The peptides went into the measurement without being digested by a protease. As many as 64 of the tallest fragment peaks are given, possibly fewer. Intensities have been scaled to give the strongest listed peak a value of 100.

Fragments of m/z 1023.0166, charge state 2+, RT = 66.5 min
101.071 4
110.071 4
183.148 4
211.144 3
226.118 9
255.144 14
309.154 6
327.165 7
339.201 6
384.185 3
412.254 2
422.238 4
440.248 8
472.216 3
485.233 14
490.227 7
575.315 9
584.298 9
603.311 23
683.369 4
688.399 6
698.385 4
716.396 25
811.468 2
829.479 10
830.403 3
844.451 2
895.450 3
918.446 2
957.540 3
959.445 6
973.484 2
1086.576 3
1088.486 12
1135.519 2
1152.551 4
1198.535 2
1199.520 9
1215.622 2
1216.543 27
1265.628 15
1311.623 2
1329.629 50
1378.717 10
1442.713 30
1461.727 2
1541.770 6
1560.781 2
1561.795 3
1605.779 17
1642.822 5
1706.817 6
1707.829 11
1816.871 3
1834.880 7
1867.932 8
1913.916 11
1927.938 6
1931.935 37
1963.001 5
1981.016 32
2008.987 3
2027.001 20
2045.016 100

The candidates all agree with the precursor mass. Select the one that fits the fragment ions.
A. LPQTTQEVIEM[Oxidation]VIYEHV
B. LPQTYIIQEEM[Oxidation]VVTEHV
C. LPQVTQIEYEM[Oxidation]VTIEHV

Pick B, LPQTYIIQEEM[Oxidation]VVTEHV.

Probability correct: 0.99
Peak assignments:
mz,ion
101.071,immonium Q
110.071,immonium H
183.148,a2
211.144,b2
226.118,int PQ
255.144,y2
309.154,int PQT-H2O
327.165,int PQT
339.201,b3
384.185,y3
412.254,a4
422.238,b4-H2O
440.248,b4
485.233,y4
490.227,int PQTY
575.315,a5
584.298,y5
603.311,b5
683.369,y6
688.399,a6
698.385,b6-H2O
716.396,b6
811.468,b7-H2O
829.479,b7
830.403,y7
895.450,y8-CH4SO
957.540,b8
959.445,y8
1086.576,b9
1088.486,y9
1152.551,y10-CH4SO
1198.535,y10-H2O
1199.520,y10-NH3
1215.622,b10
1216.543,y10
1265.628,y11-CH4SO
1311.623,y11-H2O
1329.629,y11
1378.717,y12-CH4SO
1442.713,y12
1461.727,b12
1541.770,y13-CH4SO
1560.781,b13
1561.795,b13 M+1
1605.779,y13
1642.822,y14-CH4SO
1706.817,y14
1707.829,y14 M+1
1816.871,y15-H2O
1834.880,y15
1867.932,y16-CH4SO
1913.916,y16-H2O
1927.938,b16
1931.935,y16
2045.016,precursor